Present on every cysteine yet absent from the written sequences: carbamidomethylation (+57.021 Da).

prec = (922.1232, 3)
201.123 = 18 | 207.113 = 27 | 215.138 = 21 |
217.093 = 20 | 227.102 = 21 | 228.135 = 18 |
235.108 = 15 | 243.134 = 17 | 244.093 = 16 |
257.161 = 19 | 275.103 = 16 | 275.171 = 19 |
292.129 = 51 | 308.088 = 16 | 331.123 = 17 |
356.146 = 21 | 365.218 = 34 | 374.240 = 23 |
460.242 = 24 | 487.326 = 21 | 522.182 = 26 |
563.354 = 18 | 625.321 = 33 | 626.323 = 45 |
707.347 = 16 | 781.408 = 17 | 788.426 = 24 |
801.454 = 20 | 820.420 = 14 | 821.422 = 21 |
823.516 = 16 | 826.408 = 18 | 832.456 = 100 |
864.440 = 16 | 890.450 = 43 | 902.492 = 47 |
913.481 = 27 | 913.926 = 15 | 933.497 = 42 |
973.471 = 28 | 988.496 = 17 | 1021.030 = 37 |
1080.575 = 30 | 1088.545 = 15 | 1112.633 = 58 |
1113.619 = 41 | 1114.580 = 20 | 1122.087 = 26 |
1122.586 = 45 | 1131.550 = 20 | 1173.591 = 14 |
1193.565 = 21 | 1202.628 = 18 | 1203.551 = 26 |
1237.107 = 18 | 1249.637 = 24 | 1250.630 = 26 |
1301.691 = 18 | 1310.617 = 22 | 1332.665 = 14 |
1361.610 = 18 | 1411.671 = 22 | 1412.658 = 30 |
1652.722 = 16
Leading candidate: YQDDPESFRQLDGTPLTAQDIVQK (high, 90%)
Modified residues: none
Calculated monoisotopic mass: 2763.3352 Da
Error: +4.6 ppm
Protein: Secretogranin-3 (scg3, A3KQQ9)
Protein positions: 129-152
Neutral mass: 2763.348 Da
Residues whose order the peaks leave open: Y1-Q2, P5-T14, P15-L16, A18-D20, Q23-K24
Peaks accounted for: y2-H2O = 257.161, b2-NH3 = 275.103, y2 = 275.171, b2 = 292.129, y3 = 374.240, y4 = 487.326, b4 = 522.182, y7 = 801.454, y8 = 902.492, y10 = 1112.633, y20 2+ = 1122.087, y20 2+ isotope = 1122.586, y22 2+ = 1237.107, b11-H2O = 1361.610, b14 = 1652.722

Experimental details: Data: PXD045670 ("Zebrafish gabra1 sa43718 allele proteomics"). Sampled organism(s): Danio rerio. Recorded for this sample: material: whole brain homogenate. The peptides come from proteins digested with trypsin. Data were collected on Q Exactive.